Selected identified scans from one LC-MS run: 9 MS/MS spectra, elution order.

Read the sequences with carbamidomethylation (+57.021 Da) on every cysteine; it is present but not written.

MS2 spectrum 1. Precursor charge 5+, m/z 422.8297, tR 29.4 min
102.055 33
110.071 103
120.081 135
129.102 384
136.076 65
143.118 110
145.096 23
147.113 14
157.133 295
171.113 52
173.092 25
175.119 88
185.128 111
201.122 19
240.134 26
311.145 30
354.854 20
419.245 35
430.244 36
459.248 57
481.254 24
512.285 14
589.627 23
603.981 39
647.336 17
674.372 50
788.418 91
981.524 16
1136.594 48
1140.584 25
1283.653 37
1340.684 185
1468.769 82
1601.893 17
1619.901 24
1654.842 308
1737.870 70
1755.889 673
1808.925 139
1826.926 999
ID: VALATGEKGFGYKNSKFHR (0.99)
Assigned peaks:
- immonium E, 102.055
- immonium H, 110.071
- immonium F, 120.081
- immonium Y, 136.076
- a2, 143.118
- int. AT-28, 145.096
- int. AL-28, 157.133
- b2, 171.113
- int. AT, 173.092
- y1, 175.119
- int. AL, 185.128
- y3, 459.248
- y17^3, 647.336
- y5, 674.372
- y6, 788.418
- y9, 1136.594
- y10, 1283.653
- y11, 1340.684
- y12, 1468.769
- y14, 1654.842
- y15-18, 1737.870
- y15, 1755.889
- y16-18, 1808.925
- y16, 1826.926

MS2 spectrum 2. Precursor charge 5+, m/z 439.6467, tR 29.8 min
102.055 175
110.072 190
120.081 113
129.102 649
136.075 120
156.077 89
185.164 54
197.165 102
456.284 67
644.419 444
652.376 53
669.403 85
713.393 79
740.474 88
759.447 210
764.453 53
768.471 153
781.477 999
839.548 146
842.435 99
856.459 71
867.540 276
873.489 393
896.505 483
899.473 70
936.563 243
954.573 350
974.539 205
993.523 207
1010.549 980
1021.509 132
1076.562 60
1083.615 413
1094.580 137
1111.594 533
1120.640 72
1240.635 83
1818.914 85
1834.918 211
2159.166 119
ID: KIVDGRVVSETNDTRVLRH (0.99)
Assigned peaks:
- immonium E, 102.055
- immonium H, 110.072
- y1, 156.077
- b4, 456.284
- b6-17, 652.376
- b6, 669.403
- a7, 740.474
- y6-17, 764.453
- b7, 768.471
- y6, 781.477
- a8, 839.548
- b8, 867.540
- y7, 896.505
- b9-18, 936.563
- b9, 954.573
- y8-17, 993.523
- y8, 1010.549
- b10, 1083.615
- y9, 1111.594
- y10, 1240.635

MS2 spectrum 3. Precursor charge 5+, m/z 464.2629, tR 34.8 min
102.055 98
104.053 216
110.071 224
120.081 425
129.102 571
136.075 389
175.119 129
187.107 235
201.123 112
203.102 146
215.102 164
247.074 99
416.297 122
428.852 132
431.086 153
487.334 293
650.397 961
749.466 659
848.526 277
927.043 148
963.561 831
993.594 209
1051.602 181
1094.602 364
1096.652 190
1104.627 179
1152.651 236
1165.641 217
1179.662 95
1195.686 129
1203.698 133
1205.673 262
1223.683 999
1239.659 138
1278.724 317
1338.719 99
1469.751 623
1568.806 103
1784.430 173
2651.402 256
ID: TEHAKRKTVTAMDVVYALKR (0.99)
Assigned peaks:
- immonium E, 102.055
- immonium M, 104.053
- immonium H, 110.071
- immonium Y, 136.075
- y1, 175.119
- int. DV-28, 187.107
- int. TV, 201.123
- a2, 203.102
- int. DV, 215.102
- int. MD, 247.074
- y3, 416.297
- y4, 487.334
- y5, 650.397
- y6, 749.466
- y7, 848.526
- y8, 963.561
- b9, 1051.602
- y9, 1094.602
- b10, 1152.651
- y10, 1165.641
- a11, 1195.686
- b11-18, 1205.673
- b11, 1223.683
- b13, 1469.751
- b14, 1568.806

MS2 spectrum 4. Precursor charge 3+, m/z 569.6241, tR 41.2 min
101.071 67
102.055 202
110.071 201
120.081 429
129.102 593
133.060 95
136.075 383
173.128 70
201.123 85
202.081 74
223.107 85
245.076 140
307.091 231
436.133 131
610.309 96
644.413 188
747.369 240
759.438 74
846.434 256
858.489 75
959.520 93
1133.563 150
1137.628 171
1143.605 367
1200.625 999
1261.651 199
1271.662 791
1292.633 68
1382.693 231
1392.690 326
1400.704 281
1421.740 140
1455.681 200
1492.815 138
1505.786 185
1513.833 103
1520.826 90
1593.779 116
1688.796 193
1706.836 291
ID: NSIMKCDVDIRKDL (0.90)
Assigned peaks:
- b2, 202.081
- y5, 644.413
- y6, 759.438
- y7, 858.489
- y9, 1133.563
- y10, 1261.651
- y11, 1392.690
- y12, 1505.786

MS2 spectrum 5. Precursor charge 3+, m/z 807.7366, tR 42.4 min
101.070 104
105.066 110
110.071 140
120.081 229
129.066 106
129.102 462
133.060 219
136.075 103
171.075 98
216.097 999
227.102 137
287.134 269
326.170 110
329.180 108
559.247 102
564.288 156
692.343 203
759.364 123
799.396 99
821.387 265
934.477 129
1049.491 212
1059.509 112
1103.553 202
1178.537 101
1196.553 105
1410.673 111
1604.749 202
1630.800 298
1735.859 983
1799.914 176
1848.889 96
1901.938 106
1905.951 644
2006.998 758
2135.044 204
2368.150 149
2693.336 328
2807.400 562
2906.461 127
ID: TNAQTGLPEVTIGKCSSNTDKIS (0.90)
Assigned peaks:
- immonium Q, 101.070
- b2, 216.097
- int. PE, 227.102
- b3, 287.134
- int. PEV, 326.170
- y20-17^2, 1059.509
- y21^2, 1103.553
- y11-18, 1178.537
- y11, 1196.553
- y13, 1410.673
- y16, 1735.859
- y18, 1905.951
- y19, 2006.998
- y20, 2135.044
Likely interfering peptide: SQLQDASSGPGTNEDLEQRQFN/3 at m/z 807.70, with y1 133.060, b3 329.180, y4 564.288, y5 692.343, y6 821.387, y7 934.477, y8 1049.491

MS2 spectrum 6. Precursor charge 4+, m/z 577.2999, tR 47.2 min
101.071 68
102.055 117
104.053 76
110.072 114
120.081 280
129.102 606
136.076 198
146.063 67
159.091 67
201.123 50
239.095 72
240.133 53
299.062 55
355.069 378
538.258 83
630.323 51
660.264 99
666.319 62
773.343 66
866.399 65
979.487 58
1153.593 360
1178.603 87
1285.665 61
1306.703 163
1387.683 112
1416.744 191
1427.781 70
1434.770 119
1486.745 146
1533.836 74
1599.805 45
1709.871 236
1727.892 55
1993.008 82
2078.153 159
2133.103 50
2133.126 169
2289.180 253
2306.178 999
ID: (ac)-MDKNELVQKAKLAEQAERY (0.99)
Assigned peaks:
- immonium Q, 101.071
- immonium E, 102.055
- immonium M, 104.053
- immonium Y, 136.076
- a1, 146.063
- y4, 538.258
- b5, 660.264
- y5, 666.319
- b6, 773.343
- y7, 866.399
- y8, 979.487
- prec^2, 1153.593
- y10, 1178.603
- y11, 1306.703
- y12-18, 1416.744
- y12, 1434.770
- y13, 1533.836
- y18, 2133.126
- prec, 2306.178

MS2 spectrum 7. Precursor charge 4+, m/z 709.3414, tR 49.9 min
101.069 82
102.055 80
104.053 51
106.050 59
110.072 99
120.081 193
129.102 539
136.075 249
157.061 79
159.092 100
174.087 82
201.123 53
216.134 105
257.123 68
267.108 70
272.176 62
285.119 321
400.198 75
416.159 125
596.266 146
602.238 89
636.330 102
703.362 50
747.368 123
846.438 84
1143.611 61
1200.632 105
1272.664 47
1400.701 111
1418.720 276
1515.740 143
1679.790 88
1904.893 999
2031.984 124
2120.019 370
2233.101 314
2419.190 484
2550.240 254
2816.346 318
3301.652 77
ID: (pyro)-QQMWITKQEYDEAGPSIVHRKCF (0.90)
Assigned peaks:
- immonium E, 102.055
- immonium M, 104.053
- immonium H, 110.072
- immonium F, 120.081
- immonium Y, 136.075
- immonium W, 159.092
- y11^2, 636.330
- y5, 747.368
- y6, 846.438
- y9, 1143.611
- y10, 1200.632
- y12, 1400.701
- y13, 1515.740

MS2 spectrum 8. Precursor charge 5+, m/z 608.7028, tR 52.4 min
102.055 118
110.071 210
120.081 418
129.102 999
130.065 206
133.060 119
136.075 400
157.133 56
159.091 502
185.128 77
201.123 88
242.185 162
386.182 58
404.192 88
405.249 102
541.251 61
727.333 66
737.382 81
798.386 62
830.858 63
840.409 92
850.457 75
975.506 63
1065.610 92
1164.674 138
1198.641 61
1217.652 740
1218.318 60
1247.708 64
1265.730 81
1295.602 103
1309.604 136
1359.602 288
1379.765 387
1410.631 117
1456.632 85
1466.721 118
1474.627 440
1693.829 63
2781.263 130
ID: LKYPIEHGIITNWDDM(ox)EKIWHHTF (0.90)
Assigned peaks:
- immonium E, 102.055
- immonium H, 110.071
- immonium F, 120.081
- immonium Y, 136.075
- immonium W, 159.091
- b2, 242.185
- y3-18, 386.182
- y3, 404.192
- b3, 405.249
- y4, 541.251
- y5, 727.333
- y12^2, 830.858
- y6, 840.409
- b10, 1164.674
- b11-18, 1247.708
- b11, 1265.730
- y21-17^2, 1309.604
- y10, 1359.602
- b12, 1379.765
- y11-64, 1410.631
- y11-18, 1456.632
- y11, 1474.627
- y22-17, 2781.263

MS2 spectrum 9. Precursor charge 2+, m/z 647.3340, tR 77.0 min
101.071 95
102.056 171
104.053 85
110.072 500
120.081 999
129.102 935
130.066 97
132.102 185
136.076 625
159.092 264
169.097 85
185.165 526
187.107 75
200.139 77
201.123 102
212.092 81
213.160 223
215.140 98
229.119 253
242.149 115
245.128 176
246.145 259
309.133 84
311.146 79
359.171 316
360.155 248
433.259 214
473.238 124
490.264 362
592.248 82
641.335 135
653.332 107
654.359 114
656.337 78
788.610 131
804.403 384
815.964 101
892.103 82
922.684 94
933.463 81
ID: VIGAWNYPFNL (0.90)
Assigned peaks:
- immonium F, 120.081
- y1, 132.102
- immonium Y, 136.076
- immonium W, 159.092
- a2, 185.165
- b2, 213.160
- y2-17, 229.119
- int. IGA, 242.149
- int. PF, 245.128
- y2, 246.145
- int. PFN, 359.171
- y4-17, 473.238
- y4, 490.264
- b6, 641.335
- y5, 653.332
- b7, 804.403

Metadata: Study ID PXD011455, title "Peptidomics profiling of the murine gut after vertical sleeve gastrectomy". The sample comes from Mus musculus. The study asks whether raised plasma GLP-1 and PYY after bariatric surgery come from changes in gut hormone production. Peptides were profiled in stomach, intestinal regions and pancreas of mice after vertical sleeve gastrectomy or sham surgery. Recorded for this sample: extract: 80% acetonitrile supernatant, HLB solid phase extraction, reduced and alkylated peptides. Protease digestion: not performed. Acquisition was done on Q Exactive.